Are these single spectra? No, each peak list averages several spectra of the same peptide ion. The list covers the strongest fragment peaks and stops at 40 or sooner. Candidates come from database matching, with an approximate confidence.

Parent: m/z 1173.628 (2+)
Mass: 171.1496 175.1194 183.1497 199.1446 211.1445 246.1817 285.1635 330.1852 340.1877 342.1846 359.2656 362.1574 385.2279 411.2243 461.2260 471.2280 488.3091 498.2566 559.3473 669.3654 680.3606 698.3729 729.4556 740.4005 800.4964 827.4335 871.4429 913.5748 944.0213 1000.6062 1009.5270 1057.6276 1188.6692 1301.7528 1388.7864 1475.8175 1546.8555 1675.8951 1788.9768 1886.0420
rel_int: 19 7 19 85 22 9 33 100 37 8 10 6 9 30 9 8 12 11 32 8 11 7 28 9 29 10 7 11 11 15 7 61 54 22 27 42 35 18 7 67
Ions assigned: 246.1817 = y2+, 359.2656 = y3+, 488.3091 = y4+, 559.3473 = y5+, 729.4556 = y7+, 800.4964 = y8+, 913.5748 = y9+, 1000.6062 = y10+, 1057.6276 = y11+, 1188.6692 = y12+, 1301.7528 = y13+, 1388.7864 = y14+, 1475.8175 = y15+, 1546.8555 = y16+, 1675.8951 = y17+, 1788.9768 = y18+, 1886.0420 = y19+, 199.1446 = b2+, 330.1852 = b3+, 461.2260 = b4+, 871.4429 = b8+, 171.1496 = a2+, 183.1497 = PL-CO internal, 211.1445 = PL internal, 340.1877 = PLE internal, 342.1846 = MPL internal, 362.1574 = VMM internal, 411.2243 = PLEA internal, 471.2280 = MPLE internal, 498.2566 = PLEAS internal
Candidate peptides:
  VVMMPLEASSLMGSIAGIAELVK - very strong, 99%
Chemical formula: C103H180N24O31S3; Bonds covered: 19 of 22; Source protein: Protein QmcA (qmcA, P0AA53); Organism: Escherichia coli; Residues the ladder does not order: G17-I18, V22-K23

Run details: Organism: Escherichia coli. Ion dissociation was performed by HCD.